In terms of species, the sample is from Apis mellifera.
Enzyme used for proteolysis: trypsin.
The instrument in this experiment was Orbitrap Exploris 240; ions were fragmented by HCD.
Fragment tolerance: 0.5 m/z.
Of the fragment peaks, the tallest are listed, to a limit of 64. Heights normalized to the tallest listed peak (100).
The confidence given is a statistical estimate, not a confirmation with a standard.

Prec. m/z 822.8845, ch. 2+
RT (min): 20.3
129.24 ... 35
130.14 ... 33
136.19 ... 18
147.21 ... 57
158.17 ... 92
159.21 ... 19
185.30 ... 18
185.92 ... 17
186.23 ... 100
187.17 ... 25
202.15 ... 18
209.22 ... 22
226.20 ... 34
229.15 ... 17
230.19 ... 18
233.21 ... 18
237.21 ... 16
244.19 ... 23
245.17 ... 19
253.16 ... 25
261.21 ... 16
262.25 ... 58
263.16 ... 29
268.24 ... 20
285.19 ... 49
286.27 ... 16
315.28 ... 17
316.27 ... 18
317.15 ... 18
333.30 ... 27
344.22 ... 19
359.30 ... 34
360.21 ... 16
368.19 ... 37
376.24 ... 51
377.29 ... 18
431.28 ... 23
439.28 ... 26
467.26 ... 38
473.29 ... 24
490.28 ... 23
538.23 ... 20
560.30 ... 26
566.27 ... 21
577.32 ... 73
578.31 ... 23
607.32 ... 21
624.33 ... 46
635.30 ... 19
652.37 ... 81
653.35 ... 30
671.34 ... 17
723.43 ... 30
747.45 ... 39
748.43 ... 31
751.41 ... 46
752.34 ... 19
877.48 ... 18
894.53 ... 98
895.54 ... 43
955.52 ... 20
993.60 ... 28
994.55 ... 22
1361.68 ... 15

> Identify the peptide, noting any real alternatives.
NAVDDHVFGISNNDK (confident, 99%)

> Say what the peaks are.
147.21 -> y1, 262.25 -> y2, 376.24 -> y3, 490.28 -> y4, 577.32 -> y5, 747.45 -> y7, 894.53 -> y8, 993.60 -> y9, 186.23 -> b2, 285.19 -> b3, 652.37 -> b6, 751.41 -> b7, 955.52 -> b9, 129.24 -> y1-H2O, 244.19 -> y2-H2O, 473.29 -> y4-NH3, 560.30 -> y5-NH3, 877.48 -> y8-NH3, 268.24 -> b3-NH3, 635.30 -> b6-NH3, 158.17 -> a2, 624.33 -> a6, 377.29 -> y3 iso1, 578.31 -> y5 iso1, 653.35 -> b6 iso1, 752.34 -> b7 iso1, 895.54 -> y8 iso1, 994.55 -> y9 iso1

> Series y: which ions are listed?
y1, y2, y3, y4, y5, y7, y8 and y9.